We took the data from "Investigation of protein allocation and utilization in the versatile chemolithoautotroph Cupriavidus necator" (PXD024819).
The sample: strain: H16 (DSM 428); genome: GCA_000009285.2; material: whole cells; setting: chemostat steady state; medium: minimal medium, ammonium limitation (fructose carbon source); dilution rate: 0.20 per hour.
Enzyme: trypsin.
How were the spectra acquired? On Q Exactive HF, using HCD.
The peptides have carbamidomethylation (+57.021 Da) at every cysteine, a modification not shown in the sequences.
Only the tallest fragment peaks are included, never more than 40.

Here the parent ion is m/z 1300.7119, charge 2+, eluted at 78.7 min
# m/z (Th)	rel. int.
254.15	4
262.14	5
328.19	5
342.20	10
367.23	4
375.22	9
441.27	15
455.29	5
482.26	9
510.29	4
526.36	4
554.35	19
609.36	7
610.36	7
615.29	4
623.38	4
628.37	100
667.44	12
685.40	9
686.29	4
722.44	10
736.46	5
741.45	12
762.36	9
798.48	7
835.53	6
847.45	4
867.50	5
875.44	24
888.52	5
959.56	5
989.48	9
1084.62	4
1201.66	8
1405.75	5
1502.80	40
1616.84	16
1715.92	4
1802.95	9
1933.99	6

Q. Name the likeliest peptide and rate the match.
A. LDLVLLMSVNPGFGGQAFIPGVLDK (99%)

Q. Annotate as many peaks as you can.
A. {"262.14": "y2", "375.22": "y3", "628.37": "y6", "741.45": "y7", "888.52": "y8", "959.56": "y9", "1201.66": "y12", "1405.75": "y14", "1502.80": "y15", "1616.84": "y16", "1715.92": "y17", "1802.95": "y18", "1933.99": "y19", "342.20": "b3", "441.27": "b4", "554.35": "b5", "667.44": "b6", "798.48": "b7", "610.36": "y6-H2O", "867.50": "b8-H2O", "526.36": "a5", "254.15": "int(PGV)", "328.19": "int(DLV)", "367.23": "int(IPGV)", "482.26": "int(PGVLD)"}

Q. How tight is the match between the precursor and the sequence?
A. A theoretical m/z of 1300.7115 puts the error at +0.3 ppm.

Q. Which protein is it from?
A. Ribulose-phosphate 3-epimerase 1 (rpe1, P40117), residues 144 to 168; number of other genes with the same peptide: 1.